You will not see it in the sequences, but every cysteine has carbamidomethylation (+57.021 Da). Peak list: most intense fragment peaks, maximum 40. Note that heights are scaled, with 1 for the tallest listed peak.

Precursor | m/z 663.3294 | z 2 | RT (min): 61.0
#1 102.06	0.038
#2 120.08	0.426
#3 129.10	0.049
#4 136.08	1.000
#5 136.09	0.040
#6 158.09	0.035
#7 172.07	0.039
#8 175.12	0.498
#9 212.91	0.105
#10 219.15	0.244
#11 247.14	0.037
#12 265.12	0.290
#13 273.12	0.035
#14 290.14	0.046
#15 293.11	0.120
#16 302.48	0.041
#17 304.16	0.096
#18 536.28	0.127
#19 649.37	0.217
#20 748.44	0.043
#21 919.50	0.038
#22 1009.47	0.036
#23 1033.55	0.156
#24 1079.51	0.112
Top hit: YENGNVIFVDR (0.99)
Elemental formula: C59H88N16O19; Theoretical neutral mass: 1324.6412 Da; Error: +2.3 ppm; Intensity explained: 88%; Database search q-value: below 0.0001; Measured neutral mass: 1324.644 Da; Order taken from the database: Y1-E2, G4-N5, F8-V9
Annotation:
- 175.12: y1
- 290.14: y2
- 536.28: y4
- 649.37: y5
- 748.44: y6
- 919.50: y8
- 1033.55: y9
- 293.11: b2
- 158.09: y1-NH3
- 273.12: y2-NH3
- 265.12: a2
- 172.07: internal NG
- 219.15: internal FV-CO
- 247.14: internal FV
- 102.06: immonium E
- 120.08: immonium F
- 136.08: immonium Y

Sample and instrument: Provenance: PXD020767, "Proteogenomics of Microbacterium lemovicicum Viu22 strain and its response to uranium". Organism(s): Microbacterium sp. LEw-1055. The sample: strain: Viu22. The proteins had been digested by trypsin. Instrument: Q Exactive HF.